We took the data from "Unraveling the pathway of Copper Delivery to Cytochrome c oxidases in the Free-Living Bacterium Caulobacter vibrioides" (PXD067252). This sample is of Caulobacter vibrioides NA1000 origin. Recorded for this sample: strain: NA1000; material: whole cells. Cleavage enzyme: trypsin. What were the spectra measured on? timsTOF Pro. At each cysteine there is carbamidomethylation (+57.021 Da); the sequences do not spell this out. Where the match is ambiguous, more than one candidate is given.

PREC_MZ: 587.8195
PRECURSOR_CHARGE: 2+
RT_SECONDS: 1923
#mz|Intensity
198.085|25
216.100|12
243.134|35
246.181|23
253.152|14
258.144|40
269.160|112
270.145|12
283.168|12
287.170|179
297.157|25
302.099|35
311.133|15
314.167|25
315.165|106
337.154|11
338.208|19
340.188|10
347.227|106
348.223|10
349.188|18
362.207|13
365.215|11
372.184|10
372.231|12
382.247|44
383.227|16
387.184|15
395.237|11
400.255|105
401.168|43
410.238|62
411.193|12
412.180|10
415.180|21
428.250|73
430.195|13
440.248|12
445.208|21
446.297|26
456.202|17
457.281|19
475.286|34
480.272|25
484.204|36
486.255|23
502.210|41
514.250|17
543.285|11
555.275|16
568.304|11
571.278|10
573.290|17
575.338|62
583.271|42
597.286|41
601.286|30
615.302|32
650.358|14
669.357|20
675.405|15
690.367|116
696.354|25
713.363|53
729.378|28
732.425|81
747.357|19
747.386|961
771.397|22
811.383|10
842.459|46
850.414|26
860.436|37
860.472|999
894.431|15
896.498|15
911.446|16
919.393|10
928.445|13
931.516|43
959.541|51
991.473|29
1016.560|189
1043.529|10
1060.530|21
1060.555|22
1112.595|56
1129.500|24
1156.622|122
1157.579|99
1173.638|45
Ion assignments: {"198.085": "b_3-H2O", "216.100": "b_3", "246.181": "y_2", "258.144": "int. TGV", "287.170": "a_4", "297.157": "b_4-H2O", "302.099": "int. GDE", "315.165": "b_4", "347.227": "y_3", "400.255": "a_5", "401.168": "int. GDEV", "410.238": "b_5-H2O", "415.180": "int. LGDE", "428.250": "b_5", "446.297": "y_4", "480.272": "y_9²⁺", "575.338": "y_5", "690.367": "y_6", "729.378": "y_7-H2O", "747.386": "y_7", "842.459": "y_8-H2O", "860.472": "y_8", "911.446": "b_10-H2O", "959.541": "y_9", "1016.560": "y_10"}
Assignment: GTGVLGDEVTVK (prob. 0.99)
Modified residues: none
Chemical formula: C50H87N13O19
Precursor mass error: +0.3 ppm
Explained intensity: 66%
Taxon: Caulobacter vibrioides
Order not shown by the fragments: G1-T2, V11-K12